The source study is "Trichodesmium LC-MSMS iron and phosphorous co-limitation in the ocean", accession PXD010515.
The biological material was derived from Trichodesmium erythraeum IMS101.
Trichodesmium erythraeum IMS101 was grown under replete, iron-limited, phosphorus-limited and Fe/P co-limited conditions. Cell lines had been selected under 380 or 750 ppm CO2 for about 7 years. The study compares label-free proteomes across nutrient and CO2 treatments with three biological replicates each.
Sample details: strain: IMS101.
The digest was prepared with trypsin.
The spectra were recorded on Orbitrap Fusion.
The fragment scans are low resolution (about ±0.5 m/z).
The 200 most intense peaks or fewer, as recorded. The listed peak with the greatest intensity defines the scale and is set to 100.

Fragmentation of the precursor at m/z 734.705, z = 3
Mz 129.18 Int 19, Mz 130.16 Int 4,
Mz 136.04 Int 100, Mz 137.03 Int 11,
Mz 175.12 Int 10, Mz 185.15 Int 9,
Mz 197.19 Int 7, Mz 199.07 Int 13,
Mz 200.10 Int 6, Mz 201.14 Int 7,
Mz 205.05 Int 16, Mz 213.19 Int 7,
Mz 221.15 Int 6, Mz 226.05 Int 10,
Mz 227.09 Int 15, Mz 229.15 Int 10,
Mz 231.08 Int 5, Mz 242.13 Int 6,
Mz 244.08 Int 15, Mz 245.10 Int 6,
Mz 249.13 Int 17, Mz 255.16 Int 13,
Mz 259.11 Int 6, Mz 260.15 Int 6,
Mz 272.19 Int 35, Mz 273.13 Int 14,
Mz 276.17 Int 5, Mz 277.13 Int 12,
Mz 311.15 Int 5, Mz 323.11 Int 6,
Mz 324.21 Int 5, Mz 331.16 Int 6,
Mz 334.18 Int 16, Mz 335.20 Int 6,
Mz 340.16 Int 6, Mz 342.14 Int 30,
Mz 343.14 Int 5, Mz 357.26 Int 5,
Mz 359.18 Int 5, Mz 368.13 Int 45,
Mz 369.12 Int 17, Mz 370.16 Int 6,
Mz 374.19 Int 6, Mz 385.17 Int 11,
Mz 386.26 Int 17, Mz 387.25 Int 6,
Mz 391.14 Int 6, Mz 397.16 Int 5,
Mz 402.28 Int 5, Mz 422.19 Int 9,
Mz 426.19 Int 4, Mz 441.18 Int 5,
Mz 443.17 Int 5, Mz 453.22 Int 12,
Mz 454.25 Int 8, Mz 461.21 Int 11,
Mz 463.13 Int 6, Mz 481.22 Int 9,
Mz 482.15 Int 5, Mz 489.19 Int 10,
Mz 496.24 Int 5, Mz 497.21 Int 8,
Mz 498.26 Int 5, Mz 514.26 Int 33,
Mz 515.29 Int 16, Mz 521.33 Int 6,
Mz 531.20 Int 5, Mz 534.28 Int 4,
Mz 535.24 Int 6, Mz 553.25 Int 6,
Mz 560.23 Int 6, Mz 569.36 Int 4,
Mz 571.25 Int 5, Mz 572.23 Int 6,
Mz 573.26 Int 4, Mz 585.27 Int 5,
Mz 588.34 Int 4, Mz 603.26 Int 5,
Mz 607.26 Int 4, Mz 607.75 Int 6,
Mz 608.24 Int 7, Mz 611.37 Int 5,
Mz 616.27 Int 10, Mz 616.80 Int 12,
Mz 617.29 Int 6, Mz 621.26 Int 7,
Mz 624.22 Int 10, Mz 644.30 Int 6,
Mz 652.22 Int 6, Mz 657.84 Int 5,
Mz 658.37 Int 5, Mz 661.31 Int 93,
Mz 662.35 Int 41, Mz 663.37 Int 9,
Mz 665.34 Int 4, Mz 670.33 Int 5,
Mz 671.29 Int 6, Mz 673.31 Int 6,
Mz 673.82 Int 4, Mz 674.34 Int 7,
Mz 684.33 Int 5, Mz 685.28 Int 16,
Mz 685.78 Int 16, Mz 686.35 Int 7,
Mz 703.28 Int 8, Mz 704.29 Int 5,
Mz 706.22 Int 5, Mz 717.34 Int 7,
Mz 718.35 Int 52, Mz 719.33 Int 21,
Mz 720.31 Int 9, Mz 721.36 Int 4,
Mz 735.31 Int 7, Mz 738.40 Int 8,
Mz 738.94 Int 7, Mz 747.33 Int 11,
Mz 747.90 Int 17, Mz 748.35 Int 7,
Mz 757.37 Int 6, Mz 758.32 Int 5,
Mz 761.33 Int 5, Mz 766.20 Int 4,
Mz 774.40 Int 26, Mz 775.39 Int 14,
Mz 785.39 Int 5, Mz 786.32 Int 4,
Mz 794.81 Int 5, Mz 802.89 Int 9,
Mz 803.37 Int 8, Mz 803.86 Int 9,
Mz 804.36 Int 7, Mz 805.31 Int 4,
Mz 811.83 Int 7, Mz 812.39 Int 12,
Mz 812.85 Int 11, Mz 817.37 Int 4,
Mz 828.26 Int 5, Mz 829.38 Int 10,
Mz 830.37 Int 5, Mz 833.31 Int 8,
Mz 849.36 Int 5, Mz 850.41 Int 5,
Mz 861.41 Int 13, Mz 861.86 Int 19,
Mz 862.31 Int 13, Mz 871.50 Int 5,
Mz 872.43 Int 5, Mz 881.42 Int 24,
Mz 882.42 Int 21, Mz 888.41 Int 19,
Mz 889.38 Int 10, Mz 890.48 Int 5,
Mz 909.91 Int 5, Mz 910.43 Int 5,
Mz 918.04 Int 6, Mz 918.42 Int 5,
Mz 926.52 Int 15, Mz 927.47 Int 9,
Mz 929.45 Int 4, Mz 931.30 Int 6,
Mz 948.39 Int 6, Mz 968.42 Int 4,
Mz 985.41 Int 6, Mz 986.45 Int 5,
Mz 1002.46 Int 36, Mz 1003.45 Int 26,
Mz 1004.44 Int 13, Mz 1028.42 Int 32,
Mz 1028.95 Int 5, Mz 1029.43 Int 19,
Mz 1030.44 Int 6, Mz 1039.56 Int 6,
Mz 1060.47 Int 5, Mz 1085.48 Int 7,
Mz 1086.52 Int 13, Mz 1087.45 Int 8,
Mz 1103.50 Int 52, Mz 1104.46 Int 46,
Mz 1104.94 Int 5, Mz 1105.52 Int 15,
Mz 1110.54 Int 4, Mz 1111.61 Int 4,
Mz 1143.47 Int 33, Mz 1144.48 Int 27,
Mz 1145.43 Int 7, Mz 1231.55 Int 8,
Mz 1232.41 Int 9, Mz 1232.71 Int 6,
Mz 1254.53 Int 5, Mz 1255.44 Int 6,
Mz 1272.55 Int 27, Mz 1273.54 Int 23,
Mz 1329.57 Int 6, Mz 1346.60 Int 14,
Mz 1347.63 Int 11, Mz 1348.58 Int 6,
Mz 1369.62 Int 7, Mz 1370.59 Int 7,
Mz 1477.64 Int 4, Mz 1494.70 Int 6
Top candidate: FGYLVEFDKTNNIFQNPR (very strong, 99%)
Mods: none
Monoisotopic mass: 2201.0906 Da
Matched intensity: 35%
Cleavages seen: 17 of 17
Protein: Phosphate import ATP-binding protein PstB (pstB, Q10YP7)
Protein's organism: Trichodesmium erythraeum
Measured neutral mass: 2201.093 Da
Order taken from the database: none
Peaks accounted for: 136.04 [imm. Y] | 661.31 [y5] | 1103.50 [y9] | 368.13 [b3] | 662.35 [y5 13C] | 1002.46 [y8] | 272.19 [y2] | 514.26 [y4] | 1028.42 [y17++] | 1003.45 [y8 13C] | 774.40 [y6] | 861.86 [y14++] | 888.41 [y7] | 386.26 [y3] | 205.05 [b2] | 1346.60 [y11] | 775.39 [y6 13C] | 255.16 [y2-NH3] | 1086.52 [y9-NH3] | 616.80 [y10++] | 453.22 [a4] | 812.39 [y13++] | 747.33 [y12++] | 1347.63 [y11 13C] | 889.38 [y7 13C] | 175.12 [y1] | 481.22 [b4] | 802.89 [y13-H2O++] | 1087.45 [y9-NH3 13C] | 1231.55 [y10] | 340.16 [a3] | 387.25 [y3 13C] | 496.24 [y4-H2O] | 673.82 [y11++]